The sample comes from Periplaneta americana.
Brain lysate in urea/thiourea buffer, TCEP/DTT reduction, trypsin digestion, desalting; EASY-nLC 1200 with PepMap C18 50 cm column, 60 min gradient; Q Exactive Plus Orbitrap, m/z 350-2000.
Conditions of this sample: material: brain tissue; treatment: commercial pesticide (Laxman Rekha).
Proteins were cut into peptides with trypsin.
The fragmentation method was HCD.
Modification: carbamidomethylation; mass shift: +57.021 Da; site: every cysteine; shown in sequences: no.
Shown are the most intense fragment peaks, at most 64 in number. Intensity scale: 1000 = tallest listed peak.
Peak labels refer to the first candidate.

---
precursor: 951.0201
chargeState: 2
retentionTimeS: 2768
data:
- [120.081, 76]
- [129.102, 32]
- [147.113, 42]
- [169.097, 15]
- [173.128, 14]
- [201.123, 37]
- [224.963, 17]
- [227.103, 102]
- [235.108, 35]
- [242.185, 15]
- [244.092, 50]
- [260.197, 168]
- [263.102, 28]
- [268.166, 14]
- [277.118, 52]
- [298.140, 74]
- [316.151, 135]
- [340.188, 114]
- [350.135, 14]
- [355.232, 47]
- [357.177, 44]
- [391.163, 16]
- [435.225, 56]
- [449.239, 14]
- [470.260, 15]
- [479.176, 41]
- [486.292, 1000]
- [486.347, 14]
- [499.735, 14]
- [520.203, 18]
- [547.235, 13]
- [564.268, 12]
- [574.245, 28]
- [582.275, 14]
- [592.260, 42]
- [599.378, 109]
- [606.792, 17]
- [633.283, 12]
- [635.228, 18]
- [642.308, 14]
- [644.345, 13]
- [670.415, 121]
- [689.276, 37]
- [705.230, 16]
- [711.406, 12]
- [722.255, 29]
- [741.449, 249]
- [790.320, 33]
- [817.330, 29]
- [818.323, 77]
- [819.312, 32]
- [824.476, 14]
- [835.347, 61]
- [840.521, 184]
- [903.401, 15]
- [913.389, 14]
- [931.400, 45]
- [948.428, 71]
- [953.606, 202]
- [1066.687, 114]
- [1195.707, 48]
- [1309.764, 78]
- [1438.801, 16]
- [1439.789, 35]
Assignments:
y(4) 486.292
y(7) 741.449
y(9) 953.606
y(8) 840.521
y(2) 260.197
b(3) 316.151
y(6) 670.415
y(10) 1066.687
internal IPE 340.188
y(5) 599.378
internal PE 227.103
y(12) 1309.764
b(7)-NH3 818.323
immonium F 120.081
b(3)-H2O 298.140
b(8) 948.428
b(7) 835.347
internal FE 277.118
internal EN 244.092
internal LVAA 355.232
b(8)-NH3 931.400
internal NEL 357.177
b(5) 592.260
y(1) 147.113
internal SDFE 479.176
b(2) 201.123
b(6)-NH3 689.276
internal DF-CO 235.108
y(1)-H2O 129.102
b(7)-H2O 817.330
internal DF 263.102
b(5)-H2O 574.245
internal FENE 520.203
internal FEN 391.163
y(13) 1438.801
y(2)-H2O 242.185
internal NELL 470.260
internal SDF 350.135
a(2) 173.128
y(13)-NH3²⁺ 711.406
a(5) 564.268
Best hit: LSDFENELLVAAIPELK, 0.99
Backbone bonds with an ion: 13 of 16 | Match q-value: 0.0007 | Source protein: Malate dehydrogenase, mitochondrial (A0A2P0XJ03) | Location: 312-328 | Protein's organism: Periplaneta americana | Measured neutral mass: 1900.026 Da | Order taken from the database: L1-S2, N6-E7, P14-E15